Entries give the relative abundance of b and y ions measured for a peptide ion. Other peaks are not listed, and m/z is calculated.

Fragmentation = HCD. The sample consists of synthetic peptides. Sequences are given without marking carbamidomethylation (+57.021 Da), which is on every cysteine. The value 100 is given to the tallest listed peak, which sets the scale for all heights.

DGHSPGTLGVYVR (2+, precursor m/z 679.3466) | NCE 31
175.119 12 y1+
274.187 2 y2+
310.115 27 b3+
397.147 35 b4+
437.251 4 y3+
593.341 10 y5+
621.833 2 y12++
706.425 5 y6+
807.472 3 y7+
864.494 8 y8+
961.547 100 y9+
1048.579 36 y10+

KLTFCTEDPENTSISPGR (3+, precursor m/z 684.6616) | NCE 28
165.100 2 y3++
175.119 4 y1+
208.616 1 y4++
232.140 1 y2+
242.186 6 b2+
265.158 1 y5++
329.193 33 y3+
343.234 7 b3+
359.198 4 y7++
416.220 100 y8++
416.225 100 y4+
490.302 11 b4+
498.229 7 b8++
529.309 64 y5+
546.755 9 b9++
586.781 3 y11++
611.276 4 b10++
616.341 96 y6+
650.333 9 b5+
668.298 6 b11++
717.389 42 y7+
718.822 21 b12++
751.381 8 b6+
762.338 1 b13++
831.432 43 y8+
862.396 2 b15++
880.423 18 b7+
960.474 6 y9+
995.450 97 b8+
1057.527 6 y10+
1092.503 2 b9+
1221.546 30 b10+
1335.589 6 b11+

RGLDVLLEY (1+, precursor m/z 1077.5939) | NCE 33
327.214 5 b3+
442.241 100 b4+
541.309 9 b5+
654.393 7 b6+
767.477 6 b7+
896.520 26 b8+

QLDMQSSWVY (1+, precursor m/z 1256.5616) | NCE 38
182.081 10 y1+
242.150 39 b2+
357.177 100 b3+
488.217 26 b4+

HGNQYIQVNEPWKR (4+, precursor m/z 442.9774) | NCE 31
175.119 17 y1+
195.088 9 b2+
219.098 3 b4++
293.677 7 y4++
300.630 5 b5++
303.214 4 y2+
309.131 12 b3+
415.219 7 y6++
437.189 100 b4+
464.754 18 y7++
489.293 4 y3+
528.783 20 y8++
585.325 16 y9++
586.346 62 y4+
600.253 48 b5+
713.337 4 b6+
715.389 10 y5+
829.432 43 y6+
928.500 21 y7+
1056.558 3 y8+

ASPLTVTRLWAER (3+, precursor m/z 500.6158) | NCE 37
159.076 7 b2+
175.119 23 y1+
304.162 1 y2+
375.199 4 y3+
415.735 1 y6++
466.259 6 y7++
470.285 1 b9++
515.793 14 y8++
561.278 6 y4+
566.317 100 y9++
622.859 70 y10++
671.385 46 y11++
674.362 6 y5+
714.902 2 y12++
931.511 1 y7+

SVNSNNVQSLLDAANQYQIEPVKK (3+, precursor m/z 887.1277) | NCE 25
147.113 13 y1+
187.108 75 b2+
301.151 26 b3+
388.183 9 b4+
471.329 37 y4+
600.372 15 y5+
752.394 21 y13++
808.936 16 y14++
865.478 24 y15++
908.994 43 y16++
973.023 66 y17++
1022.557 33 y18++
1079.579 49 y19++
1136.600 47 y20++
1180.116 55 y21++
1237.138 100 y22++

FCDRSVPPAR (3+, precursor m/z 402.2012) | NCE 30
175.119 88 y1+
220.634 33 y4++
246.156 5 y2+
290.121 3 b4++
333.637 5 b5++
343.209 65 y3+
391.735 18 y7++
431.697 5 b7++
440.262 86 y4+
449.249 28 y8++
480.224 4 b8++
529.264 100 y9++
579.234 7 b4+
626.362 7 y6+
666.266 19 b5+
765.335 24 b6+
862.388 5 b7+

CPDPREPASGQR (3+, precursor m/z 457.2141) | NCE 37
175.119 14 y1+
258.091 2 b2+
360.199 2 y3+
373.118 8 b3+
447.231 8 y4+
499.262 100 y9++
518.268 5 y5+
615.321 14 y6+
744.363 5 y7+

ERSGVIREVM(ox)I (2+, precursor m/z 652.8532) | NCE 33
132.102 14 y1+
279.137 33 y2+
286.151 40 b2+
373.183 10 b3+
378.206 4 y3+
399.733 35 b7++
430.204 3 b4+
464.254 43 b8++
513.788 25 b9++
529.273 19 b5+
587.306 59 b10++
588.332 100 y10++
642.357 32 b6+
663.349 9 y5+
776.433 12 y6+
875.502 4 y7+
932.523 11 y8+
1019.555 32 y9+

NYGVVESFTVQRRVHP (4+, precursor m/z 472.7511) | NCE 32
116.071 32 y1+
278.114 10 b2+
335.135 6 b3+
434.203 5 b4+
446.267 7 y7++
485.600 7 y12+++
496.791 33 y8++
570.325 16 y9++
613.841 88 y10++
678.363 100 y11++
727.897 86 y12++
777.431 6 y13++
805.942 12 y14++